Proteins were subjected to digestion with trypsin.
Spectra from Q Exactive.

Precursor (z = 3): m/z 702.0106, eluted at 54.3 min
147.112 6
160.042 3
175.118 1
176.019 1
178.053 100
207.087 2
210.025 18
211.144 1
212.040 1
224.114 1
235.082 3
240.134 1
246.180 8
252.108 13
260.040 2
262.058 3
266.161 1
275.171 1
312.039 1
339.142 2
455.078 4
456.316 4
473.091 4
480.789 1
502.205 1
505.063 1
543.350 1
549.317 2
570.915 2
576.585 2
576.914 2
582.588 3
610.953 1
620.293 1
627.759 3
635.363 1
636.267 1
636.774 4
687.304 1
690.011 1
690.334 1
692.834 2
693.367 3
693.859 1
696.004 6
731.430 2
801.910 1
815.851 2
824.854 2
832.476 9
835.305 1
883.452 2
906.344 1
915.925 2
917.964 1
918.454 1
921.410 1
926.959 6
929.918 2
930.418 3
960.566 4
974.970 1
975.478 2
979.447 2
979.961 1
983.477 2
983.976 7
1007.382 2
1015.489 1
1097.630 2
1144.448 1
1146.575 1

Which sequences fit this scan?
- HNSYTCEATHKTSTSPIVK [0.99]

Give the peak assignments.
147.112: y1 | 224.114: a2 | 235.082: b2-NH3 | 246.180: y2 | 252.108: b2 | 339.142: b3 | 456.316: y4 | 480.789: y9++ | 502.205: b4 | 543.350: y5 | 549.317: y10++ | 635.363: y12++ | 636.774: b11++ | 687.304: b12++ | 696.004: parent-H2O+++ | 731.430: y7 | 801.910: y15++ | 815.851: b15-H2O++ | 824.854: b15++ | 832.476: y8 | 835.305: b7 | 883.452: y16++ | 906.344: b8 | 917.964: y17-H2O++ | 918.454: y17-NH3++ | 921.410: b17-NH3++ | 926.959: y17++ | 929.918: b17++ | 930.418: b17++ iso1 | 960.566: y9 | 974.970: y18-H2O++ | 975.478: y18-NH3++ | 979.447: b18++ | 983.976: y18++ | 1007.382: b9 | 1097.630: y10 | 1144.448: b10

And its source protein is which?
Immunoglobulin kappa constant (Igkc, P01837, Mus musculus), residues 82 to 100 (other genes whose proteins hold it: 13).

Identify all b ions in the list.
b2, b3, b4, b7, b8, b9, b10, b11, b12, b15, b17 and b18.

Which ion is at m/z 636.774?
You are looking at b11++ at m/z 636.774, which corresponds to the first 11 residues (HNSYTCEATHK), charge 2+.